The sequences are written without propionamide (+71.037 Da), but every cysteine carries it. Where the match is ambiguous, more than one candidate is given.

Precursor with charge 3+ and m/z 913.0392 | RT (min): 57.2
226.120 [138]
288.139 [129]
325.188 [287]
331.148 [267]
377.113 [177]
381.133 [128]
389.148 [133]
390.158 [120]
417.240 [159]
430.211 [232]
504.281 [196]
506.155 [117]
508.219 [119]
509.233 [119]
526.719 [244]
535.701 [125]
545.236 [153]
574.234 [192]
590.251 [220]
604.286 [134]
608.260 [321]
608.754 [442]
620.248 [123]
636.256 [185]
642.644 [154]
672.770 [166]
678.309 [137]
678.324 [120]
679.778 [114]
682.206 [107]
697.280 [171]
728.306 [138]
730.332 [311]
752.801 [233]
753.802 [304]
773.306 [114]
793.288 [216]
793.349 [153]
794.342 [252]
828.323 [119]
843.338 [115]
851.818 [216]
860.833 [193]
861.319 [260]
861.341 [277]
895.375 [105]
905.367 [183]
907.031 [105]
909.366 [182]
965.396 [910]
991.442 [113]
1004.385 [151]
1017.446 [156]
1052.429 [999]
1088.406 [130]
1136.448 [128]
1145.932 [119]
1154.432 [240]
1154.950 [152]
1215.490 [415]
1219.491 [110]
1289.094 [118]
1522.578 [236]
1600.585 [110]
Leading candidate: GVCVDGQCICDSEYSGDDCSELR (prob. 99%)
Modifications: only the fixed ones; Chemical formula: C107H169N31O45S4; Theoretical neutral mass: 2736.0772 Da; Bonds covered: 13 of 22; Protein: Tenascin-R (TNR, Q92752); Residues: 212-234; Organism: Homo sapiens
Fragment matches:
* 288.14 = internal CI
* 331.15 = b3
* 377.11 = internal CDS
* 389.15 = internal CVD
* 417.24 = y3
* 430.21 = b4
* 504.28 = y4
* 506.16 = internal CDSE
* 526.72 = y9(2+)
* 545.24 = b5
* 608.26 = y10(2+)
* 672.77 = y11(2+)
* 678.32 = y5
* 793.35 = y6
* 851.82 = y14-18(2+)
* 860.83 = y14(2+)
* 861.34 = y14(2+) 13C
* 907.03 = precursor-18(3+)
* 965.40 = y8
* 1004.39 = y16(2+)
* 1017.45 = b9
* 1052.43 = y9
* 1088.41 = y18-17(2+)
* 1145.93 = y19-17(2+)
* 1154.43 = y19(2+)
* 1215.49 = y10
* 1522.58 = b13

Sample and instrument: organism=Homo sapiens. The sample: material: cerebral cortex; clinical group: Alzheimer disease; extract: sarkosyl-insoluble fraction. Cleaved with trypsin. Acquired on timsTOF Pro.